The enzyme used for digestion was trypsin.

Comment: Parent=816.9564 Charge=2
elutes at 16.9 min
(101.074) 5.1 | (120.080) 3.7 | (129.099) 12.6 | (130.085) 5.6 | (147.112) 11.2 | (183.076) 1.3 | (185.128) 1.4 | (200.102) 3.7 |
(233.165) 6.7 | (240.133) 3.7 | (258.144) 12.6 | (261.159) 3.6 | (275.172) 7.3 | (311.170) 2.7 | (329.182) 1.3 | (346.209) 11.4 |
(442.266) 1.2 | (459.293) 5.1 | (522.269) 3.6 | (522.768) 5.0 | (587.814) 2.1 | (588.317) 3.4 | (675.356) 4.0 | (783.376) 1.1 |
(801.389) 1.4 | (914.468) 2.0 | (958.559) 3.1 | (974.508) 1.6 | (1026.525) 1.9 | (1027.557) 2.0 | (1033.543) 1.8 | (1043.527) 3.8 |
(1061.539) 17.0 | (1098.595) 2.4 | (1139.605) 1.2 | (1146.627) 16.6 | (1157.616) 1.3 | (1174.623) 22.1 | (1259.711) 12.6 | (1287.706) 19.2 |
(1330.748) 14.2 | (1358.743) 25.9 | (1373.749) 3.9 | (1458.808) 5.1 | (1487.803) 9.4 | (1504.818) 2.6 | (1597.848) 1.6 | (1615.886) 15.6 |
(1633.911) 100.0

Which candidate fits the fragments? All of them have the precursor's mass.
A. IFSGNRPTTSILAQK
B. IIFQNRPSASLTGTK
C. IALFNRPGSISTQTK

A
Counting the matched b and y ions gives 13 for A, 2 for B and 2 for C.

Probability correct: 99%
Ions assigned: y1 (147.112); y2 (275.172); y3 (346.209); y4 (459.293); y9 (958.559); b2 (261.159); b6 (675.356); b9 (974.508); b10 (1061.539); b11 (1174.623); b11^2+ (587.814); b12 (1287.706); b13 (1358.743); y1-NH3 (130.085); y2-NH3 (258.144); y3-NH3 (329.182); y4-NH3 (442.266); b10-H2O (1043.527); b10-H2O^2+ (522.269); a2 (233.165); a10 (1033.543); a11 (1146.627); a12 (1259.711); a13 (1330.748); LA internal (185.128); AQ internal (200.102); imm F (120.080)